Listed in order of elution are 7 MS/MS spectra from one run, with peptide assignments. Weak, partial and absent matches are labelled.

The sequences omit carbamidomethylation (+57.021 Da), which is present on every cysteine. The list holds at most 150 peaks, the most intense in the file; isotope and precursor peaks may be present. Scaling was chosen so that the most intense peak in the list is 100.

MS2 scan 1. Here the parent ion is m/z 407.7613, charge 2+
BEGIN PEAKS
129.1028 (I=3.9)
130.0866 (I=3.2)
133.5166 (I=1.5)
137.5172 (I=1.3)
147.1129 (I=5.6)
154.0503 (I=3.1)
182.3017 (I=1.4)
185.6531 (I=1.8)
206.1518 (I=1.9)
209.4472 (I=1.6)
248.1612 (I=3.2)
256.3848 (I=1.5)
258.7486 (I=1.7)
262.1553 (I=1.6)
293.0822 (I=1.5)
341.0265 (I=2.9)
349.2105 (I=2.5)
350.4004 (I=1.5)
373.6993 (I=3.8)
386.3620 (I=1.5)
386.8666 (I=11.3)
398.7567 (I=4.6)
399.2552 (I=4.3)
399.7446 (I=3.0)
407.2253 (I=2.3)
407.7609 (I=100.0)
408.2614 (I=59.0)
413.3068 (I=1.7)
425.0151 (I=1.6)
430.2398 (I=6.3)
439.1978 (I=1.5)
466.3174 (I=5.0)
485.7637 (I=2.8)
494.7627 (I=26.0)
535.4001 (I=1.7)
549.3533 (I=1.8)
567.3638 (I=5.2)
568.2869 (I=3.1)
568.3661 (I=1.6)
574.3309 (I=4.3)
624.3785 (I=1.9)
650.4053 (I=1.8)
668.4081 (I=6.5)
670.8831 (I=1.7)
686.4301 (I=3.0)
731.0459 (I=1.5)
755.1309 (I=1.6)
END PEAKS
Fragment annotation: none made
Best match: no peptide assigned
Neutral mass: 813.508 Da

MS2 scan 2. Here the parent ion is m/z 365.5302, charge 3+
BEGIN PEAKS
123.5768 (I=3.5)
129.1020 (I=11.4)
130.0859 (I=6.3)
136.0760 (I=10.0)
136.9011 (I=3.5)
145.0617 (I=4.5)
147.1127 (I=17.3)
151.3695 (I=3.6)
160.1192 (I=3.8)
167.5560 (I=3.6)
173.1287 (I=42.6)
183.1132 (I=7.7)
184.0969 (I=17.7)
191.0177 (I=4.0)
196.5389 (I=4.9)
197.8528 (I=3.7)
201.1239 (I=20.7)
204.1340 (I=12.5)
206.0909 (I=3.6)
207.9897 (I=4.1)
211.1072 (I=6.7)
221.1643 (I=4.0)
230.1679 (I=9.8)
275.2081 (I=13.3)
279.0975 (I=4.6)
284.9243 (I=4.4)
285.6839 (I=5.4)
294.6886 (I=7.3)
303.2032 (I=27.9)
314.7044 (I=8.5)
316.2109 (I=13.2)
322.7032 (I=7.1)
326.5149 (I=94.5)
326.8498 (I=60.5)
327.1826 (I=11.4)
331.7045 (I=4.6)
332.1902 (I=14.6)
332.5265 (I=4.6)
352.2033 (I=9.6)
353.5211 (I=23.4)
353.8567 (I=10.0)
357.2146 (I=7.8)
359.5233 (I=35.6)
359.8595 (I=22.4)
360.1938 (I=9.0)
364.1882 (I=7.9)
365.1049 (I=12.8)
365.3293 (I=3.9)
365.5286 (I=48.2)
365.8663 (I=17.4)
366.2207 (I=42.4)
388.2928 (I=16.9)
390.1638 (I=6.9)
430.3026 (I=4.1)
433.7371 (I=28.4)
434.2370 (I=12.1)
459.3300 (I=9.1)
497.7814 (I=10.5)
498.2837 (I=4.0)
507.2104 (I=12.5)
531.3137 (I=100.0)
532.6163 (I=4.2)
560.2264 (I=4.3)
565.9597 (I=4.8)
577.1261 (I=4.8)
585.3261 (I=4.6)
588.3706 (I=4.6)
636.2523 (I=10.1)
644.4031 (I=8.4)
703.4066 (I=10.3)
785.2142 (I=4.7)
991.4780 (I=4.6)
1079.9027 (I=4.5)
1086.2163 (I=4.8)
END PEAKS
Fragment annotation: 147.1127 -> y1 +K, 275.2081 -> y2 +K, 388.2928 -> y3 +L, 459.3300 -> y4 +A, 230.1679 -> y4^2+, 588.3706 -> y5 +E, 294.6886 -> y5^2+, 703.4066 -> y6 +D, 352.2033 -> y6^2+, 433.7371 -> y7^2+ +Y, 507.2104 -> b3 +K[Succinyl]YD, 636.2523 -> b4 +E, 129.1020 -> y1-H2O, 130.0859 -> y1-NH3, 285.6839 -> y5-H2O^2+, 201.1239 -> a1, 359.5233 -> parent-H2O^3+, 365.5286 -> parent^3+, 136.0760 -> imm Y, 359.8595 -> parent-H2O^3+ iso1, 360.1938 -> parent-H2O^3+ iso2, 365.8663 -> parent^3+ iso1, 434.2370 -> y7^2+ iso1
Best match: K[Succinyl]YDEALKK
Posterior probability: 0.99
PTMs: succinylation on K1; Precursor mass error: +2.9 ppm; Cleavages seen: 7 of 7; Neutral mass: 1093.569 Da

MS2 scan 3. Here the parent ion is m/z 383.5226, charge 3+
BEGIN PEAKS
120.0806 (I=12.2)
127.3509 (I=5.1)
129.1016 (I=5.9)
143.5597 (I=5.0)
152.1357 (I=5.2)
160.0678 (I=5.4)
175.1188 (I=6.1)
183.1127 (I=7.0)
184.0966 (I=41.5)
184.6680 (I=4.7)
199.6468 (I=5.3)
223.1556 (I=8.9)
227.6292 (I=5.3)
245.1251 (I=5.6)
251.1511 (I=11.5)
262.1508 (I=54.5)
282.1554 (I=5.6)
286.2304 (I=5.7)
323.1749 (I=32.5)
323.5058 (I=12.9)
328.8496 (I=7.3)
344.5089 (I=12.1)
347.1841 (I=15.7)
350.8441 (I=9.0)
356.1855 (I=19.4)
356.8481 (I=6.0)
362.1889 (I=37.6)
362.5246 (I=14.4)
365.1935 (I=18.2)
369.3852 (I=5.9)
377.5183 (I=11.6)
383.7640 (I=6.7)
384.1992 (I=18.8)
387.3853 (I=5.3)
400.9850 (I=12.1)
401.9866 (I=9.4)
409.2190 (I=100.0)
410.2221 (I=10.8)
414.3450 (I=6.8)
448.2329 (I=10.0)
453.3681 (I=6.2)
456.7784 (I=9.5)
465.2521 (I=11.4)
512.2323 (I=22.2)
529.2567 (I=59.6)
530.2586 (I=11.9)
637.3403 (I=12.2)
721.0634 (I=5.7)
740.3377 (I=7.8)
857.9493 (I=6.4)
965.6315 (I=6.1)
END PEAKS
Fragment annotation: 175.1188 -> y1 +R, 262.1508 -> y2 +S, 409.2190 -> y3 +F, 251.1511 -> b2 +HI, 365.1935 -> b3 +N, 512.2323 -> b4 +M[Oxidation], 740.3377 -> b5 +K[Succinyl], 245.1251 -> y2-NH3, 347.1841 -> b3-H2O, 448.2329 -> b4-CH4SO, 223.1556 -> a2, 362.1889 -> parent-CH4SO^3+, 377.5183 -> parent-H2O^3+, 120.0806 -> imm F, 362.5246 -> parent-CH4SO^3+ iso1, 410.2221 -> y3 iso1
Best match: HINM[Oxidation]K[Succinyl]FSR
Posterior probability: 0.99
PTMs: oxidation on M4 and succinylation on K5; Precursor mass error: +1.3 ppm; Cleavages seen: 6 of 7; Neutral mass: 1147.546 Da

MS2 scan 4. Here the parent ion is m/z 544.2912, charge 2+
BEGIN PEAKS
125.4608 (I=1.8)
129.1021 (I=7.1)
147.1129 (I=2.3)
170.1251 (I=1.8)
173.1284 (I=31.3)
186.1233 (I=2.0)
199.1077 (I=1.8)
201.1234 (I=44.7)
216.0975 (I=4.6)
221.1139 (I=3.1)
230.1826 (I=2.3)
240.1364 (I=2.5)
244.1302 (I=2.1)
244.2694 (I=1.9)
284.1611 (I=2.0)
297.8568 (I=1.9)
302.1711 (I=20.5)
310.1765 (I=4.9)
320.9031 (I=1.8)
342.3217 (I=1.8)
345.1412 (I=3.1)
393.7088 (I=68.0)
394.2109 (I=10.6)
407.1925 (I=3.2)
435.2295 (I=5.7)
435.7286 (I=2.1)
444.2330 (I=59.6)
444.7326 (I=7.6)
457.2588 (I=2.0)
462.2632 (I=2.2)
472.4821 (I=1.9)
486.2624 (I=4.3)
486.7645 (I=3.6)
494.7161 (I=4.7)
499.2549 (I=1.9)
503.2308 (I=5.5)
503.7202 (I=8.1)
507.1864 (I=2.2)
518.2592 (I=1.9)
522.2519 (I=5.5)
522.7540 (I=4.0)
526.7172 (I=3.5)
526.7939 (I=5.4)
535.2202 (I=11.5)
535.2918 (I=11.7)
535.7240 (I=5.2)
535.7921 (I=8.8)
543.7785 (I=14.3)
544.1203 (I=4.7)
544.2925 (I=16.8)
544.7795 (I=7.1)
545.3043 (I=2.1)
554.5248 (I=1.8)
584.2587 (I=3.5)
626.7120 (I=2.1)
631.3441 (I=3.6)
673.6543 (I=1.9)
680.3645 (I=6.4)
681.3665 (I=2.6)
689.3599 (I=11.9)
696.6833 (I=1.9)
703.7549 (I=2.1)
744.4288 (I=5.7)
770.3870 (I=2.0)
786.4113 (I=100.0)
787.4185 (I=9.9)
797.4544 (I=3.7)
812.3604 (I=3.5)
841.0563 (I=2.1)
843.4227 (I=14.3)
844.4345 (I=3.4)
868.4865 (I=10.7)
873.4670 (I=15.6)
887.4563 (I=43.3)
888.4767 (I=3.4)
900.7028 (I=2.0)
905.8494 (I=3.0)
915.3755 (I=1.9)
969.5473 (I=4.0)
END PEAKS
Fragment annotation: none made
Best match: unknown
Neutral mass: 1086.568 Da

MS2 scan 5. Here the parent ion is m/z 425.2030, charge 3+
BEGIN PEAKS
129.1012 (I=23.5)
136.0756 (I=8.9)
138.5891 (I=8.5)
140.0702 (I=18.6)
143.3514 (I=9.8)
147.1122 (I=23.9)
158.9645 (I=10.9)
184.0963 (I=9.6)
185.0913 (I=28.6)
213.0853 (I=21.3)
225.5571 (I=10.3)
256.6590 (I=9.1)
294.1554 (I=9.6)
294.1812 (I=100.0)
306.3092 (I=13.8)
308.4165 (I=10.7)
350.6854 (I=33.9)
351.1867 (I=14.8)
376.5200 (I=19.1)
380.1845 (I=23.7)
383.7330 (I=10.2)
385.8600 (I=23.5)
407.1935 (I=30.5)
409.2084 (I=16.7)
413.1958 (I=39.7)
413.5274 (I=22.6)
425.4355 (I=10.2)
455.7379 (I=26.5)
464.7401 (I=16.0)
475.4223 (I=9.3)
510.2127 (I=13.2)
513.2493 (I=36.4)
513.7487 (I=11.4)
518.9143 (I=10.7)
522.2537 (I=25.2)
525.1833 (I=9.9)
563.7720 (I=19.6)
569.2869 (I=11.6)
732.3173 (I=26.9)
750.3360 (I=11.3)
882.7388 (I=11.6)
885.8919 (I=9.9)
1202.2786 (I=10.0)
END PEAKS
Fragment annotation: 147.1122 -> y1 +K, 294.1812 -> y2 +F, 409.2084 -> y3 +D, 350.6854 -> y5^2+ +YK, 464.7401 -> y6^2+ +K[Succinyl], 522.2537 -> y7^2+ +D, 129.1012 -> y1-H2O, 455.7379 -> y6-H2O^2+, 513.2493 -> y7-H2O^2+, 563.7720 -> y8-H2O^2+, 213.0853 -> b2-H2O, 407.1935 -> int(YKD), 136.0756 -> imm Y, 351.1867 -> y5^2+ iso1, 513.7487 -> y7-H2O^2+ iso1
Best match: ETDK[Succinyl]YKDFK
Posterior probability: 0.85
Runners-up: ETDKYK[Succinyl]DFK, 0.15
The fragments leave the site open.
PTMs: succinylation on K4; Precursor mass error: -0.2 ppm; Cleavages seen: 6 of 8; Neutral mass: 1272.587 Da

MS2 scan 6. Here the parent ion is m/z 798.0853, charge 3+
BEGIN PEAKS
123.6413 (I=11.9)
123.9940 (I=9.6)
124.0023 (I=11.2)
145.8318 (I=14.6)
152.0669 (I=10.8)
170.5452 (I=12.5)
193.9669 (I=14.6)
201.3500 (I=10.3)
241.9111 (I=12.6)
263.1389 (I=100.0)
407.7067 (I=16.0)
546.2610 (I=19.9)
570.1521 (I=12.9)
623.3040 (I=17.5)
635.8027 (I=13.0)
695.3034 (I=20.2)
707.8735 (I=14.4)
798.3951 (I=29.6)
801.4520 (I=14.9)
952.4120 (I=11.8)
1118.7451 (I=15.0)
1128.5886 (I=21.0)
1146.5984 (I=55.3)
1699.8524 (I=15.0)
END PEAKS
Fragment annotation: none made
Best match: unidentified
Neutral mass: 2391.234 Da

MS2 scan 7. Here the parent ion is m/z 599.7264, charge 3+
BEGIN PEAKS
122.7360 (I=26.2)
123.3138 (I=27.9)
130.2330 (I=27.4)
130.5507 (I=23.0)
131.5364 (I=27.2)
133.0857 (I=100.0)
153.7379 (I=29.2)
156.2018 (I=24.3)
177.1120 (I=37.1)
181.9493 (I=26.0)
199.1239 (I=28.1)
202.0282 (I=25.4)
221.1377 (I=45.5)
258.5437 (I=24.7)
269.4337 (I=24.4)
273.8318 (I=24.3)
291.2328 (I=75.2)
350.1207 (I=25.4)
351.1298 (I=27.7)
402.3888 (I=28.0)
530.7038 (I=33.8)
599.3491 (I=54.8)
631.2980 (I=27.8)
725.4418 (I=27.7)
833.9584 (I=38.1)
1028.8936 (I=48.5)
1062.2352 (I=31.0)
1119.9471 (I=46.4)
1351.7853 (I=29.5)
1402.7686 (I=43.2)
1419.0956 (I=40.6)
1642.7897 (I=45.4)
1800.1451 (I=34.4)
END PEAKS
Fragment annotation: none made
Best match: unknown
Neutral mass: 1796.157 Da

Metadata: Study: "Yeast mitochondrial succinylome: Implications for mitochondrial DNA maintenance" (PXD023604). The biological material was derived from Saccharomyces cerevisiae. Conditions of this sample: material: mitochondria (mitoplasts); genotype: wild type; extract: anti-succinyllysine enrichment. The sample was digested using trypsin. For these measurements the instrument was LTQ Orbitrap Elite and fragmentation was done by HCD.